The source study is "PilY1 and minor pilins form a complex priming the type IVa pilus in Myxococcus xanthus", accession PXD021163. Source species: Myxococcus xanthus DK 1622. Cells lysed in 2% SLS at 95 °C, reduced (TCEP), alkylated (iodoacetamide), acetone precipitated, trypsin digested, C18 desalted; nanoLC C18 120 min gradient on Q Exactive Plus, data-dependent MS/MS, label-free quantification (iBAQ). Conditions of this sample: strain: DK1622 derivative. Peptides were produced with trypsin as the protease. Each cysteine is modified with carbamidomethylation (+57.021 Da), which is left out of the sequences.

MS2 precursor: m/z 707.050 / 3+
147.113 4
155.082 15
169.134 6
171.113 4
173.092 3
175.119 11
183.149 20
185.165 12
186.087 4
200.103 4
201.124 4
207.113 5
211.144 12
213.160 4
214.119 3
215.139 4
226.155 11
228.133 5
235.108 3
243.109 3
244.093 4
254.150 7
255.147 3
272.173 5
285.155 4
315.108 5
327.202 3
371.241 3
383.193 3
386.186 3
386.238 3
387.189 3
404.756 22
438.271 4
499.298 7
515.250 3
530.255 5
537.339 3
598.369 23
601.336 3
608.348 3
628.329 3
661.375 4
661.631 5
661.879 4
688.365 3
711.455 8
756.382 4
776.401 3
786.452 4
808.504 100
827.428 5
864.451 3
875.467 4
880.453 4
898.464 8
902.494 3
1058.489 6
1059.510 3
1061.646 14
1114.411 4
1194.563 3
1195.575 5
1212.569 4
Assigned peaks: 175.119: y1 +R | 272.173: y2 +P | 371.241: y3 +V | 499.298: y4 +Q | 598.369: y5 +V | 711.455: y6 +I | 808.504: y7 +P | 404.756: y7^2 | 1061.646: y10 +PGV | 387.189: b4 | 515.250: b5 +Q | 628.329: b6 +L | 756.382: b7 +Q | 827.428: b8 +A | 898.464: b9 +A | 1058.489: b10 +C | 1212.569: b12 +PG | 255.147: y2-NH3 | 254.150: b3-H2O | 880.453: b9-H2O | 1194.563: b12-H2O | 155.082: int. PG | 171.113: int. GI | 183.149: int. PI-CO | 185.165: int. IV-CO | 200.103: int. QA | 211.144: int. PI | 213.160: int. IV | 228.133: int. VQ | 244.093: int. DQ | 327.202: int. VQV | 438.271: int. PIVQ | 537.339: int. PIVQV | 1195.575: b12-H2O M+1
Putative peptide: TGIDQLQAACPGVPIVQVPR (confidence 99%)
Mods: only the fixed ones
Elemental formula: C92H155N27O28S
Calculated monoisotopic mass: 2118.1256 Da
Bonds covered: 15 of 19
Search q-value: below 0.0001
From protein: arsenite-transporting ATPase (agmR, Q1D068)
Position in protein: 327-346
Protein's organism: Myxococcus xanthus
Precursor neutral mass: 2118.128 Da